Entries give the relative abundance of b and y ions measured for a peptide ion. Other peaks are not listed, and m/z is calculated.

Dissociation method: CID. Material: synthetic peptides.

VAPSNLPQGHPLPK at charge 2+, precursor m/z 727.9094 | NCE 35
244.166 3 y2
268.166 1 b3
355.198 1 b4
357.250 1 y3
388.724 1 y7++
437.251 1 y8++
454.302 5 y4
469.241 1 b5
493.793 1 y9++
501.262 1 b10++
549.788 1 b11++
550.814 1 y10++
582.325 6 b6
591.361 1 y5
594.330 1 y11++
606.330 1 b12++
642.857 100 y12++
648.383 2 y6
654.857 2 b13++
678.375 6 y13++
679.377 2 b7
776.441 1 y7
807.436 1 b8
864.457 1 b9
873.494 23 y8
986.578 3 y9
1001.516 5 b10
1098.569 1 b11
1100.621 1 y10
1187.653 1 y11
1211.653 4 b12
1284.706 2 y12
1308.706 1 b13

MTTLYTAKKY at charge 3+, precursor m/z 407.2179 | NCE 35
182.081 2 y1
233.095 12 b2
255.158 1 y4++
305.682 1 y5++
310.176 1 y2
334.143 1 b3
387.213 7 y6++
438.271 1 y3
443.755 5 y7++
447.227 1 b4
455.739 1 b8++
494.279 71 y8++
509.308 1 y4
519.786 2 b9++
544.803 100 y9++
610.291 2 b5
610.356 2 y5
711.338 1 b6
773.419 2 y6
782.375 1 b7
886.503 1 y7
910.470 1 b8

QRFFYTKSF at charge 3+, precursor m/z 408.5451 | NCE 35
143.087 1 b2++
166.086 4 y1
191.110 1 y3++
216.621 1 b3++
241.634 3 y4++
253.118 3 y2
285.167 1 b2
290.156 7 b4++
323.166 12 y5++
371.687 8 b5++
381.213 7 y3
396.700 100 y6++
422.211 1 b6++
432.235 5 b3
470.234 1 y7++
482.261 35 y4
486.259 1 b7++
529.775 6 b8++
548.285 3 y8++
579.304 15 b4
645.324 16 y5
742.367 1 b5
792.393 1 y6
843.415 1 b6
939.461 1 y7
971.510 1 b7

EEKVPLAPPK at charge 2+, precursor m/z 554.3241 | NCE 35
244.166 10 y2
259.092 3 b2
263.173 1 y5++
292.158 1 b5++
341.218 44 y3
361.234 1 y7++
384.219 3 b7++
387.187 6 b3
412.255 8 y4
425.281 24 y8++
481.271 15 b9++
486.256 21 b4
489.803 51 y9++
583.309 4 b5
622.392 100 y6
696.393 3 b6
721.461 21 y7
767.430 15 b7
849.556 21 y8
864.483 4 b8
961.535 7 b9
978.598 6 y9

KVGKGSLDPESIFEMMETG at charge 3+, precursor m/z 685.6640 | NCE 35
228.171 1 b2
279.174 1 b6++
285.192 1 b3
306.130 1 y3
335.716 1 b7++
393.229 10 b8++
413.287 1 b4
437.170 2 y4
441.756 1 b9++
470.309 1 b5
506.277 7 b10++
549.793 3 b11++
557.341 2 b6
568.211 3 y5
606.335 11 b12++
670.425 4 b7
697.253 1 y6
744.391 7 b14++
785.452 9 b8
809.911 16 b15++
844.322 5 y7
875.431 34 b16++
882.504 1 b9
885.900 1 y16++
914.411 1 y17++
939.952 100 b17++
957.406 1 y8
963.945 2 y18++
990.476 3 b18++
1011.547 1 b10
1044.438 1 y9
1098.579 1 b11
1173.480 1 y10
1211.663 1 b12
1270.533 1 y11
1358.731 1 b13
1385.560 1 y12
1498.644 1 y13